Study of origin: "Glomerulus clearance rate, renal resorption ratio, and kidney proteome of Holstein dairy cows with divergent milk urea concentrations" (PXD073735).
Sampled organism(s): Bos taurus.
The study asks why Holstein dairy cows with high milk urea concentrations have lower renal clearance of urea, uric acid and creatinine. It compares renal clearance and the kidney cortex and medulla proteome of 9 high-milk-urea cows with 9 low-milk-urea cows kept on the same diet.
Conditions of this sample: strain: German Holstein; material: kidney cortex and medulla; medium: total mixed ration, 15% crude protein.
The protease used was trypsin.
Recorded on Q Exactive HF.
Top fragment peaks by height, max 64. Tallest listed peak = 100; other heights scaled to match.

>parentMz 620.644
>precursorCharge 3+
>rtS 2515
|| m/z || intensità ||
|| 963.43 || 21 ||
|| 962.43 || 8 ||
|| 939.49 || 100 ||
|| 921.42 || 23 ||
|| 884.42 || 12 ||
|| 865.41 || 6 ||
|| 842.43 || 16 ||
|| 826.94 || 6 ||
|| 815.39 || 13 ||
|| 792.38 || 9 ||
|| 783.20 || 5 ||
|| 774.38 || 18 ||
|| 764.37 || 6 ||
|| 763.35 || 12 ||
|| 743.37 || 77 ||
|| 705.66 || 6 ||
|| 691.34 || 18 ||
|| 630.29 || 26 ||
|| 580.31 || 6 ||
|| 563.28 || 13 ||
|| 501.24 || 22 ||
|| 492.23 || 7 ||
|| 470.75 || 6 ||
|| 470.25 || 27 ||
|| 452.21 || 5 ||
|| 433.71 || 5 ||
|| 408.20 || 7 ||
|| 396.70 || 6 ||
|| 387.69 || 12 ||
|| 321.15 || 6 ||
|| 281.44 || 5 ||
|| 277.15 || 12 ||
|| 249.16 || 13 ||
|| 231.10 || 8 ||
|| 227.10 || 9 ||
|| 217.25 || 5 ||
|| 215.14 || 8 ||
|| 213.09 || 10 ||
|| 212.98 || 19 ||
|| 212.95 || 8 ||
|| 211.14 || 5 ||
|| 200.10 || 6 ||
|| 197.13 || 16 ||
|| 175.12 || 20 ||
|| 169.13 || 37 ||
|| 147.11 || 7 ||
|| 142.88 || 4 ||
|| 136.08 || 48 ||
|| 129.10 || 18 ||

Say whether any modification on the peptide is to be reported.
Nope.

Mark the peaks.
136.08: Y immonium | 169.13: internal PV-CO | 175.12: y1 | 197.13: internal PV | 200.10: internal AQ | 213.09: internal TE-H2O | 227.10: internal EP | 231.10: internal TE | 321.15: y2-NH3 | 387.69: b7-H2O 2+ | 396.70: b7 2+ | 452.21: b8-H2O 2+ | 470.25: y7 2+ | 501.24: y3 | 563.28: b5 | 630.29: y4 | 691.34: b6 | 743.37: y5 | 774.38: b7-H2O | 792.38: b7 | 842.43: y6 | 921.42: b8 | 939.49: y7

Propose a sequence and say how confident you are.
KAYEAQTEPVLEYYR [near certain]

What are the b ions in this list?
b5, b6, b7 and b8.